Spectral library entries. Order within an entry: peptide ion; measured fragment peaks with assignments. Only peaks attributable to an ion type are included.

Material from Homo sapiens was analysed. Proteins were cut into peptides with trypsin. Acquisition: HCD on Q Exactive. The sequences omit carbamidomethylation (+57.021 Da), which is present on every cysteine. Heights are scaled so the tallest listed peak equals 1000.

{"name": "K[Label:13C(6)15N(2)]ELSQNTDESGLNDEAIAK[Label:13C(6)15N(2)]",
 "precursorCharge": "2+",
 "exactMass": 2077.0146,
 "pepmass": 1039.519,
 "peakList": [[101.072, 118, "Q immonium"], [137.116, 946, "y(1)-18"], [155.127, 684, "y(1)"], [226.164, 1000, "y(2)"], [248.148, 402, "b(2)-18"], [266.159, 186, "b(2)"], [339.247, 541, "y(3)"], [379.243, 214, "b(3)"], [410.283, 550, "y(4)"], [466.274, 164, "b(4)"], [539.325, 487, "y(5)"], [594.330, 167, "b(5)"], [654.347, 159, "y(6)"], [768.398, 361, "y(7)"], [924.441, 474, "b(8)"], [938.486, 157, "y(9)"], [1031.003, 208, "parent-17^2"]]}
Reliability: 99%

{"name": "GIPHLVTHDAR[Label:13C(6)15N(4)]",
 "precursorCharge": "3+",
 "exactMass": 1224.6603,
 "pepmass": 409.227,
 "peakList": [[110.071, 752, "H immonium"], [143.118, 1000, "a(2)"], [171.112, 95, "b(2)"], [185.127, 141, "y(1)"], [207.124, 118, "PH-28 internal"], [223.155, 163, "HL-28 internal"], [235.118, 611, "PH internal"], [251.150, 219, "HL internal"], [253.092, 31, "HD internal"], [254.628, 122, "y(4)^2"], [256.164, 624, "y(2)"], [305.154, 55, "y(5)^2"], [320.173, 344, "y(8)^3"], [348.201, 51, "IPH internal"], [350.220, 35, "HLV internal"], [352.525, 127, "y(9)^3"], [354.684, 31, "y(6)^2"], [371.190, 152, "y(3)"], [411.230, 33, "y(7)^2"], [479.759, 120, "y(8)^2"], [508.248, 92, "y(4)"], [609.294, 234, "y(5)"], [708.365, 324, "y(6)"], [821.446, 221, "y(7)"]]}
Reliability: 99%

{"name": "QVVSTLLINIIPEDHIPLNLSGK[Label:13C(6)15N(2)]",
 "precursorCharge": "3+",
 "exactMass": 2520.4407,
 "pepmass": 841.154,
 "peakList": [[101.071, 112, "a(1)"], [102.055, 31, "E immonium"], [110.072, 86, "H immonium"], [137.116, 212, "y(1)-18"], [145.060, 79, "SG internal"], [155.128, 147, "y(1)"], [183.112, 478, "LS-18 internal"], [187.107, 33, "VS internal"], [187.144, 31, "TL-28 internal"], [199.180, 79, "LL-28 internal"], [200.139, 1000, "a(2)"], [201.124, 35, "LS internal"], [210.123, 167, "b(2)-18"], [211.107, 92, "b(2)-17"], [212.148, 169, "y(2)"], [215.139, 81, "TL internal"], [227.176, 145, "LL internal"], [228.134, 976, "b(2)"], [284.160, 164, "STL-18 internal"], [299.179, 172, "y(3)"], [302.170, 120, "STL internal"], [309.191, 120, "b(3)-18"], [310.174, 280, "b(3)-17"], [325.187, 118, "PLN internal"], [327.201, 111, "b(3)"], [341.217, 590, "LIN internal"], [342.129, 35, "PED internal"], [412.264, 38, "y(4)"], [415.252, 115, "STLL internal"], [454.302, 239, "LLIN internal"], [479.187, 112, "PEDH internal"], [497.271, 37, "b(5)-18"], [526.308, 57, "y(5)"], [592.268, 194, "PEDHI internal"], [610.351, 113, "b(6)-18"], [611.346, 40, "b(6)-17"], [655.355, 32, "y(12)-18^2"], [664.357, 378, "y(12)^2"], [720.897, 109, "y(13)^2"], [723.441, 182, "b(7)-18"], [724.428, 110, "b(7)-17"], [736.441, 1000, "y(7)"], [741.443, 39, "b(7)"], [834.473, 74, "y(15)^2"], [836.523, 74, "b(8)-18"], [849.516, 102, "y(8)"], [854.526, 80, "b(8)"], [950.565, 152, "b(9)-18"], [986.577, 91, "y(9)"], [1063.638, 108, "b(10)-18"], [1309.679, 78, "y(12)-18"], [1327.703, 723, "y(12)"], [1667.906, 59, "y(15)"]]}
Reliability: 99%